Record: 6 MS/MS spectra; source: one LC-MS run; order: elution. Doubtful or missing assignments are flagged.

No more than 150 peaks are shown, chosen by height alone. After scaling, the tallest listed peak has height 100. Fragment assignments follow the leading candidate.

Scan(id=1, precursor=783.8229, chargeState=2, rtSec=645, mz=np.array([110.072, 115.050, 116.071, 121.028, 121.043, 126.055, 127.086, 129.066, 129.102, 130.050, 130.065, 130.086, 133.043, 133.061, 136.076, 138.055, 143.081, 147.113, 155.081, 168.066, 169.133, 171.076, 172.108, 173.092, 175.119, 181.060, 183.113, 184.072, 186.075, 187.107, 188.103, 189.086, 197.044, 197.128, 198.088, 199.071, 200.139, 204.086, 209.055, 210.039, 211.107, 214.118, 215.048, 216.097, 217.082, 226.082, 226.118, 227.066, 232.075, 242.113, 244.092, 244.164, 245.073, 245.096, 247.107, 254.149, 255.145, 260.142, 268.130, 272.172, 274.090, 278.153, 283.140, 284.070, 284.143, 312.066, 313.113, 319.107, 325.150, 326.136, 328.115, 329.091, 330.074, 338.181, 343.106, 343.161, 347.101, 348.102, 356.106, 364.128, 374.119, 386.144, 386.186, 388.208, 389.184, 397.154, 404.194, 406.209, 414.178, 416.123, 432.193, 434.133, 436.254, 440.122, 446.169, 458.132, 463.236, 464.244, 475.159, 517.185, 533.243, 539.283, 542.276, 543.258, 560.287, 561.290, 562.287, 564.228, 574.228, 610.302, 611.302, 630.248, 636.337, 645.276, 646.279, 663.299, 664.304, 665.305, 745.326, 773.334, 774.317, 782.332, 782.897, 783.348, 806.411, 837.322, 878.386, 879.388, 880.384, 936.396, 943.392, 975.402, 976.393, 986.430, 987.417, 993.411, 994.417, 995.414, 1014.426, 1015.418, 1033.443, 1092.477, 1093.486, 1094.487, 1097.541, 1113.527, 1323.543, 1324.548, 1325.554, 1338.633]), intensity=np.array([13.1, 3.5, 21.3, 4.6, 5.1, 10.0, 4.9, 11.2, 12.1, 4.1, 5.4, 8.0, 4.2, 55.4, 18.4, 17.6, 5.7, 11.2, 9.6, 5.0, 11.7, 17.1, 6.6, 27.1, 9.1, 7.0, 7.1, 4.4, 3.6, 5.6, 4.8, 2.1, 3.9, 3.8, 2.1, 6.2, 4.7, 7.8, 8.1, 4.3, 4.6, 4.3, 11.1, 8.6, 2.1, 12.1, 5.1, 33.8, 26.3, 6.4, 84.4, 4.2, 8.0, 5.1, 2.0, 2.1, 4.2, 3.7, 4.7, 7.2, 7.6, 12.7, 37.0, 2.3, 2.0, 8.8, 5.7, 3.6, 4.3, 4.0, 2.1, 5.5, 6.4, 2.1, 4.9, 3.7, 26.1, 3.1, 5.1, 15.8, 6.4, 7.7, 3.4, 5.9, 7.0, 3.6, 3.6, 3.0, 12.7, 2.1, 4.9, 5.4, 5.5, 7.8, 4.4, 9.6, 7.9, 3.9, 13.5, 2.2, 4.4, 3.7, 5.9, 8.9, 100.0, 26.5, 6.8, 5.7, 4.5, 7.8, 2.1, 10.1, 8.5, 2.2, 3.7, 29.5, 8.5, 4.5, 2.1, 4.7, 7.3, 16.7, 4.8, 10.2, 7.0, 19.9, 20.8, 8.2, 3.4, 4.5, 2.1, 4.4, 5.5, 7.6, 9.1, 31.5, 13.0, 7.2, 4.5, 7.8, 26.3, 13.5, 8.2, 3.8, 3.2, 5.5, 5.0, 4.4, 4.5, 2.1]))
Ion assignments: 147.113 = y1 +K, 278.153 = y2 +M, 406.209 = y3 +Q, 463.236 = y4 +G, 560.287 = y5 +P, 663.299 = y6 +C, 878.386 = y8 +SQ, 993.411 = y9 +D, 1092.477 = y10 +V, 1323.543 = y12 +CQ, 244.092 = b2 +DQ, 347.101 = b3 +C, 475.159 = b4 +Q, 574.228 = b5 +V, 129.102 = y1-H2O, 130.086 = y1-NH3, 260.142 = y2-H2O, 389.184 = y3-NH3, 543.258 = y5-NH3, 774.317 = y7-NH3, 975.402 = y9-H2O, 976.393 = y9-NH3, 226.082 = b2-H2O, 227.066 = b2-NH3, 329.091 = b3-H2O, 330.074 = b3-NH3, 458.132 = b4-NH3, 216.097 = a2, 319.107 = a3, 127.086 = internal-PG-CO, 155.081 = internal-PG, 232.075 = internal-QC, 283.140 = internal-PGQ, 343.161 = internal-QVD, 414.178 = internal-PGQM, 434.133 = internal-DSQC, 446.169 = internal-CQVD, 245.096 = b2+i, 284.143 = internal-PGQ+i, 348.102 = b3+i, 464.244 = y4+i, 561.290 = y5+i, 664.304 = y6+i, 665.305 = y6+2i, 879.388 = y8+i, 880.384 = y8+2i, 994.417 = y9+i, 995.414 = y9+2i, 1093.486 = y10+i, 1094.487 = y10+2i, 1324.548 = y12+i, 1325.554 = y12+2i
Leading candidate: DQCQVDSQCPGQMK, confident, 99%
Mass error: +2.6 ppm
Share of listed intensity explained: 50%

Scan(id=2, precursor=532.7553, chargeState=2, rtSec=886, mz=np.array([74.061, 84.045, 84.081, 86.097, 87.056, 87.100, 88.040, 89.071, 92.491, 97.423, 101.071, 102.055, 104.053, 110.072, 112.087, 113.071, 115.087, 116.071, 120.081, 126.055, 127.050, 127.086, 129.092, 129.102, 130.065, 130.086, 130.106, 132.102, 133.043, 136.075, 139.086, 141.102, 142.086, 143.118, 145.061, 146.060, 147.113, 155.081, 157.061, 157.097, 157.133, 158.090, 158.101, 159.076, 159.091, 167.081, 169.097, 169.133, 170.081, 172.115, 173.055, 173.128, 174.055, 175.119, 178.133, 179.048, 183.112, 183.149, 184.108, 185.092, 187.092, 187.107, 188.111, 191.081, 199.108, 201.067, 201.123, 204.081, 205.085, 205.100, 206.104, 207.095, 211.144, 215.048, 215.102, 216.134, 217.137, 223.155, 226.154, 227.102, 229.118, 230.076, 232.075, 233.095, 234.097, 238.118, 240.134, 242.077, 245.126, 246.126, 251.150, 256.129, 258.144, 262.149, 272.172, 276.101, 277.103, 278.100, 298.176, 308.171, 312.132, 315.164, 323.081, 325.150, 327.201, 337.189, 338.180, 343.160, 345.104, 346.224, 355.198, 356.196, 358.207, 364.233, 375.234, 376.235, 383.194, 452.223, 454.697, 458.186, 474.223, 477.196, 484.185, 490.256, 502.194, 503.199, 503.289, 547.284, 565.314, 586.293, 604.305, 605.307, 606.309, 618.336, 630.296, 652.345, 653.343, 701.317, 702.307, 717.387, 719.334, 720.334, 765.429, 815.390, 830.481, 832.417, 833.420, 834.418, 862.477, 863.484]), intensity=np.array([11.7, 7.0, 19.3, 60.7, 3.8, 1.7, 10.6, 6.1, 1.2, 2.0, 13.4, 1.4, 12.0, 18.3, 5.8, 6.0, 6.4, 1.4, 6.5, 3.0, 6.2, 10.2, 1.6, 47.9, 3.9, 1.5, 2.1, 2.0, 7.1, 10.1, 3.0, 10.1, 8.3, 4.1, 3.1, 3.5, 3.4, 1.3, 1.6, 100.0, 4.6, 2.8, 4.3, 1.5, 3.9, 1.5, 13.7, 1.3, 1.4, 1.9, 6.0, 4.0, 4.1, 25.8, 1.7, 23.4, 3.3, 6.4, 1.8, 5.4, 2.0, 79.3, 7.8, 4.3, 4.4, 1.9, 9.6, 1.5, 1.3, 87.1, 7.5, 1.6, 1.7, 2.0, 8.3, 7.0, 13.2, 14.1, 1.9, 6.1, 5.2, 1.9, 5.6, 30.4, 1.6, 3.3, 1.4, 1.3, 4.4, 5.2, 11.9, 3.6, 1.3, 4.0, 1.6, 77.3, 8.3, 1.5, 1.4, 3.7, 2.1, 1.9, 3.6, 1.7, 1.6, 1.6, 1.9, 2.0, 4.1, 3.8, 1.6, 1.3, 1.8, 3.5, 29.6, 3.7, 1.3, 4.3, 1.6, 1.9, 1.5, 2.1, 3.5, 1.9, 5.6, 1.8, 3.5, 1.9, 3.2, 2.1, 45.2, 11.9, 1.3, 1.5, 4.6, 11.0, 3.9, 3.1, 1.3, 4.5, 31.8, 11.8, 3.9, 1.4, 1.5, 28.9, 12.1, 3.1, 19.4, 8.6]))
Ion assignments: 175.119 = y1 +R, 262.149 = y2 +S, 375.234 = y3 +L, 490.256 = y4 +D, 547.284 = y5 +G, 604.305 = y6 +G, 719.334 = y7 +D, 832.417 = y8 +L, 233.095 = b2 +TM, 158.090 = y1-NH3, 245.126 = y2-NH3, 358.207 = y3-NH3, 586.293 = y6-H2O, 701.317 = y7-H2O, 702.307 = y7-NH3, 815.390 = y8-NH3, 74.061 = a1, 205.100 = a2, 230.076 = internal-DGG, 343.160 = internal-LDGG, 345.104 = internal-DGGD, 86.097 = imm L/I, 88.040 = imm D, 104.053 = imm M, 112.087 = imm R-NH3, 87.100 = imm L/I+i, 206.104 = a2+i, 234.097 = b2+i, 376.235 = y3+i, 605.307 = y6+i, 606.309 = y6+2i, 720.334 = y7+i, 833.420 = y8+i, 834.418 = y8+2i
Leading candidate: TMLDGGDLSR, confident, 99%
Mass error: -0.7 ppm
Share of listed intensity explained: 36%
Peptide ends: one end was not made by the enzyme

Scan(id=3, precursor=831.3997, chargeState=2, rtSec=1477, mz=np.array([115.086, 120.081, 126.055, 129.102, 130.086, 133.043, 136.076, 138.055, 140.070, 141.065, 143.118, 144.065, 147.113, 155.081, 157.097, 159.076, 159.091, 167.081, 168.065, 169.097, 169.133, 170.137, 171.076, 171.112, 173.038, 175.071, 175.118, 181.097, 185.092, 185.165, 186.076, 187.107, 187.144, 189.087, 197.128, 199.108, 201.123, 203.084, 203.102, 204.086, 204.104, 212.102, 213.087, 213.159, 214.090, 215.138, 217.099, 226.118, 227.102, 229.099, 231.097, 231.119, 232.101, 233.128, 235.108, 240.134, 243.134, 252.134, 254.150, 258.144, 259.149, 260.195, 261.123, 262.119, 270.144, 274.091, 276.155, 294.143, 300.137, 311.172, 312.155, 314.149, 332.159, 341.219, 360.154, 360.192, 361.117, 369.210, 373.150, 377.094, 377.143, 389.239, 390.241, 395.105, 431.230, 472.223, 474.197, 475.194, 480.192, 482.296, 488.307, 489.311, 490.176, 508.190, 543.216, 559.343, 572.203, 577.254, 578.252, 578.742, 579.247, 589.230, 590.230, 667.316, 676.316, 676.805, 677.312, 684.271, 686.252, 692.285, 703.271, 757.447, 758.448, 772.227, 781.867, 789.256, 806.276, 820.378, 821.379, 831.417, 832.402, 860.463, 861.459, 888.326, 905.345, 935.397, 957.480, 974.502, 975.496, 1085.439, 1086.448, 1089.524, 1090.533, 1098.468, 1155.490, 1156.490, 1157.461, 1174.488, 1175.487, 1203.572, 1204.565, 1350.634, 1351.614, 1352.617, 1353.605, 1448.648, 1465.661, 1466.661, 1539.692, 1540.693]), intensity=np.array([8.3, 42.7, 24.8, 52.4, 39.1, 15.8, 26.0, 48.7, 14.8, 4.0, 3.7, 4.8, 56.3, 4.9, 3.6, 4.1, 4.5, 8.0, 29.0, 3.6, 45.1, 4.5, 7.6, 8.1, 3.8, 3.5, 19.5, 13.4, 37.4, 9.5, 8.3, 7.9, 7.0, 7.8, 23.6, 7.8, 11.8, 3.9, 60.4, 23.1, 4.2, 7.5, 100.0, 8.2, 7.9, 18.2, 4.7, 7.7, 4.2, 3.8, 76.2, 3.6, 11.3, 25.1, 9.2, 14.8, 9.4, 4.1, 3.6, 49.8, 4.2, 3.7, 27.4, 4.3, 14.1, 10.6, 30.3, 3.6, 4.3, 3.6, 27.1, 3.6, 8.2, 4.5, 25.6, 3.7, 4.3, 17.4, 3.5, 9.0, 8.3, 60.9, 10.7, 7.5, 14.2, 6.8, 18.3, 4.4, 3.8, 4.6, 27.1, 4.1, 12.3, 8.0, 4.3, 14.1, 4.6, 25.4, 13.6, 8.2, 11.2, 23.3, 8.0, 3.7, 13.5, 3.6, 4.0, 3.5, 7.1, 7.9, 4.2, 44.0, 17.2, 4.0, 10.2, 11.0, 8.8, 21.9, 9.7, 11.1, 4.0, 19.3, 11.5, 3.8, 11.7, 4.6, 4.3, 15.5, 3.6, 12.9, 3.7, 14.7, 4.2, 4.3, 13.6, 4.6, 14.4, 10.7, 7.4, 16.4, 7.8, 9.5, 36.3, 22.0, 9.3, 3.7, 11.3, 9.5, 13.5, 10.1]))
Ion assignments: 147.113 = y1 +K, 276.155 = y2 +E, 389.239 = y3 +L, 488.307 = y4 +V, 559.343 = y5 +A, 757.447 = y7 +PT, 974.502 = y9 +NC, 1089.524 = y10 +D, 1203.572 = y11 +N, 1350.634 = y12 +F, 1465.661 = y13 +D, 781.867 = y14²⁺ +P, 197.128 = b2 +VP, 312.155 = b3 +D, 905.345 = b8, 1174.488 = b11 +PTA, 129.102 = y1-H2O, 130.086 = y1-NH3, 258.144 = y2-H2O, 1448.648 = y13-NH3, 294.143 = b3-H2O, 888.326 = b8-NH3, 1085.439 = b10-H2O, 1157.461 = b11-NH3, 169.133 = a2, 252.134 = internal-PTA-H2O, 270.144 = internal-PTA, 360.154 = internal-PDF, 369.210 = internal-PTAV, 377.143 = internal-DFN, 474.197 = internal-PDFN, 482.296 = internal-PTAVL, 703.271 = internal-PDFNDN, 120.081 = imm F, 170.137 = a2+i, 259.149 = y2-H2O+i, 390.241 = y3+i, 489.311 = y4+i, 758.448 = y7+i, 1086.448 = b10-H2O+i, 1090.533 = y10+i, 1175.487 = b11+i, 1466.661 = y13+i
Leading candidate: VPDFNDNCPTAVLEK, confident, 99%
Mass error: +4.9 ppm
Share of listed intensity explained: 39%

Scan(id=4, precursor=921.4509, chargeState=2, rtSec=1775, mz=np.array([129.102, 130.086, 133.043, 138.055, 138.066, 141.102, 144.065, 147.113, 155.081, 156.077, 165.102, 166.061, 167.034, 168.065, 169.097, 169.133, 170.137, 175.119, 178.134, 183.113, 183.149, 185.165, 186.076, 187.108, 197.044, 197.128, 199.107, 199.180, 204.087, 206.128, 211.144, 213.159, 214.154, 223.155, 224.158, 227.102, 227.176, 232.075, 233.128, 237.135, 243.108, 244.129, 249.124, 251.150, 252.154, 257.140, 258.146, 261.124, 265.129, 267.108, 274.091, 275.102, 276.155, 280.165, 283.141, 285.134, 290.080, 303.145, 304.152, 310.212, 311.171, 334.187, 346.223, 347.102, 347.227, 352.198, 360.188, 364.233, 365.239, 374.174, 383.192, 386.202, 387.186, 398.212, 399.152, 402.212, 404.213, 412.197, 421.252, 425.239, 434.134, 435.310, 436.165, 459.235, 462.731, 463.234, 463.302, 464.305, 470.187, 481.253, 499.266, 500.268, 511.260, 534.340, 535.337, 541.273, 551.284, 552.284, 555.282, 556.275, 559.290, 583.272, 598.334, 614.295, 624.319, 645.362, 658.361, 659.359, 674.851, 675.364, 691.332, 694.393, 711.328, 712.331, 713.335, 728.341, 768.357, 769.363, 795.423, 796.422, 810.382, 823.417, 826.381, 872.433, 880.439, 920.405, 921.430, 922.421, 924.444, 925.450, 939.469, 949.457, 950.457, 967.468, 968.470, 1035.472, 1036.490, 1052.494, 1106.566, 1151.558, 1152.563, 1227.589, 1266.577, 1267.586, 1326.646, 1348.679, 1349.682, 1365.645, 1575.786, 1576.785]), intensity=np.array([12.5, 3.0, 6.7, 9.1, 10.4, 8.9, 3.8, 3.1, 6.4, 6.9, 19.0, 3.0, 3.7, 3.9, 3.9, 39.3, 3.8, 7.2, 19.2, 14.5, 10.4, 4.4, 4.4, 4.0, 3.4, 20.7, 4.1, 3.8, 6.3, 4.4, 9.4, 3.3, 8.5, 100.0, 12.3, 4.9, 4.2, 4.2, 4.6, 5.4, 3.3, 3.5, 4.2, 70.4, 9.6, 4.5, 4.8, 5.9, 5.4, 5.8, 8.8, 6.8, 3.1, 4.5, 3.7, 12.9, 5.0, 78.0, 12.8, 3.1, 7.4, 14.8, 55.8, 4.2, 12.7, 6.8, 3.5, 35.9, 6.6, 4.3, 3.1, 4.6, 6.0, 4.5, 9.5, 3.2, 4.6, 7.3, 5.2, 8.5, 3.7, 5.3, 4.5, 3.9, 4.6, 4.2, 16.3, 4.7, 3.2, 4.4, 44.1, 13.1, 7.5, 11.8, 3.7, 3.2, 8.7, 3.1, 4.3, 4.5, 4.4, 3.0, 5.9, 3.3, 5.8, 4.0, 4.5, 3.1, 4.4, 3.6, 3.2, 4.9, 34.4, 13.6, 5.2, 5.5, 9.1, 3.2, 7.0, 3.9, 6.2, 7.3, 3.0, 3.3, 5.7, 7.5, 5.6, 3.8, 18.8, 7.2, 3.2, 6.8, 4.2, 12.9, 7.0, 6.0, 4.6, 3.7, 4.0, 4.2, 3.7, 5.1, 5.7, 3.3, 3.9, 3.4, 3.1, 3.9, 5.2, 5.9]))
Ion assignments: 147.113 = y1 +K, 276.155 = y2 +E, 404.213 = y3 +Q, 551.284 = y4 +F, 810.382 = y6 +VC[Carbamidomethyl], 1052.494 = y8 +QN, 1151.558 = y9 +V, 1266.577 = y10 +D, 1365.645 = y11 +V, 1575.786 = y13 +PL, 267.108 = b2 +HE, 691.332 = b6, 129.102 = y1-H2O, 130.086 = y1-NH3, 258.146 = y2-H2O, 386.202 = y3-H2O, 387.186 = y3-NH3, 459.235 = b4-H2O, 711.328 = b12-NH3²⁺, 133.043 = imm C(cam), 552.284 = y4+i, 1152.563 = y9+i, 1267.586 = y10+i, 1576.785 = y13+i
Leading candidate: HEPLVDVQNVC[Carbamidomethyl]FQEK, fairly confident, 90%
Mass error: +5.1 ppm
Share of listed intensity explained: 11%
Peptide ends: one end was not made by the enzyme

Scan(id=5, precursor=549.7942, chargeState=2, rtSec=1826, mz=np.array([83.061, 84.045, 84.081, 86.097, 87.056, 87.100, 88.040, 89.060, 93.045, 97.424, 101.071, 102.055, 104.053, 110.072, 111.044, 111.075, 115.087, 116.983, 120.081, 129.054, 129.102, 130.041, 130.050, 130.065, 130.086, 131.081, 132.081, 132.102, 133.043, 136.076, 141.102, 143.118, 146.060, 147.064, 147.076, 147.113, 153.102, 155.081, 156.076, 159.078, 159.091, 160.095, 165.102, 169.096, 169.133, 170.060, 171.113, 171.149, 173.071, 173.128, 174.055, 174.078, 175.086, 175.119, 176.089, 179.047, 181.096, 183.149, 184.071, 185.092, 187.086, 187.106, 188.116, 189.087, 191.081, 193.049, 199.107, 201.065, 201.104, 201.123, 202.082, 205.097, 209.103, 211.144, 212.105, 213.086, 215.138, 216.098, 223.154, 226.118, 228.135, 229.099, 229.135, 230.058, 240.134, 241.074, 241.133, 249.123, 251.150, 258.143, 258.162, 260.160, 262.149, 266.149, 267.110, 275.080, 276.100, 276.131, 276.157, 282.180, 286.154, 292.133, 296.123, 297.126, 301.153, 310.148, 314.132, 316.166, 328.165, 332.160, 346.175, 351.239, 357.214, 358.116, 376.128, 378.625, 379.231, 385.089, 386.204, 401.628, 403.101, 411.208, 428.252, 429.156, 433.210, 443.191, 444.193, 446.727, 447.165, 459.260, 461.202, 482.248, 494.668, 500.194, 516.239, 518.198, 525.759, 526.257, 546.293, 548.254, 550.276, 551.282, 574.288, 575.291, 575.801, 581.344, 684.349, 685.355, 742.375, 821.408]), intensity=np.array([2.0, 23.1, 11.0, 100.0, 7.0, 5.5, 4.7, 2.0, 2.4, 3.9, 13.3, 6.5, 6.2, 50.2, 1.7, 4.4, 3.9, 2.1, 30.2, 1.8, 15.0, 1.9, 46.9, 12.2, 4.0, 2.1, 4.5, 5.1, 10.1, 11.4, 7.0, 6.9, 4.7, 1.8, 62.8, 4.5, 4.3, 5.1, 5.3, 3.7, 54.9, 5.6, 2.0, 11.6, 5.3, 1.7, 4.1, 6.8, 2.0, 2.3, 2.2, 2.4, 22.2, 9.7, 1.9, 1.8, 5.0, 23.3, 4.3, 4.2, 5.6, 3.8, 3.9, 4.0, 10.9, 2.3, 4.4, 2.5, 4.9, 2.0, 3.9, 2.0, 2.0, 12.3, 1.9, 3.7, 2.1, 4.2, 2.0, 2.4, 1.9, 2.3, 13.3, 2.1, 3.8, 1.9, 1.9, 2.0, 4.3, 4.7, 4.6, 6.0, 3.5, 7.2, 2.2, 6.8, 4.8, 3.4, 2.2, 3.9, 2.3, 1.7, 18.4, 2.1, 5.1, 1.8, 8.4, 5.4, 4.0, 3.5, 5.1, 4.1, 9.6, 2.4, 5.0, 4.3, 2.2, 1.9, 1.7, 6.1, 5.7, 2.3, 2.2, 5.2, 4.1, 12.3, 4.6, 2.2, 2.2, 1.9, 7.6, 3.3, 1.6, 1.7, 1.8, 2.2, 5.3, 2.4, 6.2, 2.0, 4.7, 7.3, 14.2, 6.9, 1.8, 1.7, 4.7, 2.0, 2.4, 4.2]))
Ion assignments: 147.076 = y1 +Q, 260.160 = y2 +I, 357.214 = y3 +P, 428.252 = y4 +A, 213.086 = b2 +DP, 314.132 = b3 +T, 461.202 = b4 +F, 574.288 = b5 +I, 742.375 = b7 +PA, 130.050 = y1-NH3, 296.123 = b3-H2O, 443.191 = b4-H2O, 821.408 = b8-H2O, 88.040 = a1, 185.092 = a2, 433.210 = a4, 546.293 = a5, 266.149 = internal-PAP, 282.180 = internal-IPA, 328.165 = internal-PTF-H2O, 346.175 = internal-PTF, 379.231 = internal-IPAP, 459.260 = internal-PTFI, 84.045 = imm Q-NH3, 86.097 = imm L/I, 101.071 = imm Q, 120.081 = imm F, 87.100 = imm L/I+i, 297.126 = b3-H2O+i, 444.193 = b4-H2O+i, 575.291 = b5+i
Leading candidate: DPTFIPAPIQ, confident, 99%
Mass error: -1.7 ppm
Share of listed intensity explained: 40%
Peptide ends: one end was not made by the enzyme

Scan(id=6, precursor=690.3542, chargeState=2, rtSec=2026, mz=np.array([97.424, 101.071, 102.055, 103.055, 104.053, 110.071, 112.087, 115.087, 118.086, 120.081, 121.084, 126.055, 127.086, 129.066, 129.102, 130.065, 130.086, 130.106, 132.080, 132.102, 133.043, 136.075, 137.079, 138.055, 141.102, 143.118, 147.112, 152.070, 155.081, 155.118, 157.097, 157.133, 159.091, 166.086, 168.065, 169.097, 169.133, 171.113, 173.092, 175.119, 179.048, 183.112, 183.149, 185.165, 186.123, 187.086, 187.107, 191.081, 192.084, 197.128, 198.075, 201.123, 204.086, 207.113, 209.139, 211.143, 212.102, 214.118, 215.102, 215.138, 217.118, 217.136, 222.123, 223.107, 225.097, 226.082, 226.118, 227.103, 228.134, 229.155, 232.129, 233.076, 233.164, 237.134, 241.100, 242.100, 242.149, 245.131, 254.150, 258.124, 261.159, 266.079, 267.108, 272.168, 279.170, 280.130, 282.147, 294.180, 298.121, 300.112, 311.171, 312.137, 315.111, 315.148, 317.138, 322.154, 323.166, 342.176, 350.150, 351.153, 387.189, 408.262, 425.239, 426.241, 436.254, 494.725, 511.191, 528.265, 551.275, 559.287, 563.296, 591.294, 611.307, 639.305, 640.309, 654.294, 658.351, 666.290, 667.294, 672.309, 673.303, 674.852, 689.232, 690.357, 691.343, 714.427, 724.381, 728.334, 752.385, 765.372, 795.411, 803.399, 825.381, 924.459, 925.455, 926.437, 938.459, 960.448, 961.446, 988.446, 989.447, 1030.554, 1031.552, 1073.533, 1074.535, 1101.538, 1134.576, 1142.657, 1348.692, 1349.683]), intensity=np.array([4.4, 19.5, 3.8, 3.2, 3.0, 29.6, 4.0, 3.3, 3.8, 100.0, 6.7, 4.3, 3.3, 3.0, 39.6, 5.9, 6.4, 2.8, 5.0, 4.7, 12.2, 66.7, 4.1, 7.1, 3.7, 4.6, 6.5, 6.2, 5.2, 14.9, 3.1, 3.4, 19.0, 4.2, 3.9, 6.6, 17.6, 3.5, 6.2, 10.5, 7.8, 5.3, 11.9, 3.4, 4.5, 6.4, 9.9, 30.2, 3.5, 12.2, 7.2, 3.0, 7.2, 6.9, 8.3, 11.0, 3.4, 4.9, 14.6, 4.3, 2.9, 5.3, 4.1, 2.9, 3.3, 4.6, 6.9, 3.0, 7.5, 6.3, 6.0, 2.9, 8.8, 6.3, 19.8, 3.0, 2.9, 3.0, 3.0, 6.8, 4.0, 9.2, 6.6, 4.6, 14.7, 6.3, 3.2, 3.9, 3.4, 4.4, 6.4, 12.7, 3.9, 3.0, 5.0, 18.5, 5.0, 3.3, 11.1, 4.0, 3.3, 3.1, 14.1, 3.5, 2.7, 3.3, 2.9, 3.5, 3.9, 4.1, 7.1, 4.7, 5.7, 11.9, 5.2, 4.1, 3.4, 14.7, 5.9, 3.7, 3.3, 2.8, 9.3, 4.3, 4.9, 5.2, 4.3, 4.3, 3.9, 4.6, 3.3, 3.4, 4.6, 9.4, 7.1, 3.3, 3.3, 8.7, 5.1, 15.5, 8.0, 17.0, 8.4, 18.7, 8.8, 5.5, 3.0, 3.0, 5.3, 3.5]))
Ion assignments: 132.102 = y1 +L, 279.170 = y2 +F, 714.427 = y6, 1030.554 = y8 +C[Carbamidomethyl]R, 350.150 = b2 +YW, 666.290 = b4 +C[Carbamidomethyl]R, 988.446 = b7 +PPQ, 494.725 = b7²⁺, 1101.538 = b8 +I, 551.275 = b8²⁺, 261.159 = y2-H2O, 322.154 = a2, 1073.533 = a8, 690.357 = parent²⁺, 436.254 = internal-PPQI, 101.071 = imm Q, 112.087 = imm R-NH3, 120.081 = imm F, 133.043 = imm C(cam), 136.075 = imm Y, 159.091 = imm W, 121.084 = imm F+i, 137.079 = imm Y+i, 351.153 = b2+i, 667.294 = b4+i, 989.447 = b7+i, 1031.552 = y8+i, 1074.535 = a8+i
Leading candidate: YWC[Carbamidomethyl]RPPQIFL, tentative, 40%

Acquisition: Taxonomy: Homo sapiens. The protease used was trypsin. Setup: Q Exactive, HCD.